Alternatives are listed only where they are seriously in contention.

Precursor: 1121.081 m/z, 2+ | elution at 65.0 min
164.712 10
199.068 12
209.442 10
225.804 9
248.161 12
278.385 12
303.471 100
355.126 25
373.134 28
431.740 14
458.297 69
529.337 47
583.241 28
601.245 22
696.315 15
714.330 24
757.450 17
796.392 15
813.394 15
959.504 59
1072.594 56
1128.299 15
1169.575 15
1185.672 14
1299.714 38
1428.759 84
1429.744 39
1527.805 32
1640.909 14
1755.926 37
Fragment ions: 248.161 y2, 458.297 y4, 529.337 y5, 757.450 y7, 959.504 y9, 1072.594 y10, 1185.672 y11, 1299.714 y12, 1428.759 y13, 1640.909 y15, 1755.926 y16, 373.134 b3, 601.245 b5, 714.330 b6, 813.394 b7, 1169.575 b10, 355.126 b3-H2O, 583.241 b5-H2O, 696.315 b6-H2O
Sequence: ENEIDLVENIISDLDAPITK (prob. 0.99)
Mods: none | Bonds covered: 13 of 19 | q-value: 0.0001 | Protein's organism: Drosophila melanogaster

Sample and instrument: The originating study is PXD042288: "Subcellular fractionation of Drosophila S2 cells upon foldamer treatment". The sample was sourced from Drosophila melanogaster. The study examines how synthetic foldamers that mimic double-stranded DNA affect the chromatin-bound proteome, with a focus on interference with the origin recognition complex. Drosophila cells were grown with 10 µM foldamer or without foldamer for 48 h, then separated into subcellular fractions for proteomic comparison. The proteins underwent trypsin digestion. The instrument in this experiment was Q Exactive HF; ions were fragmented by HCD.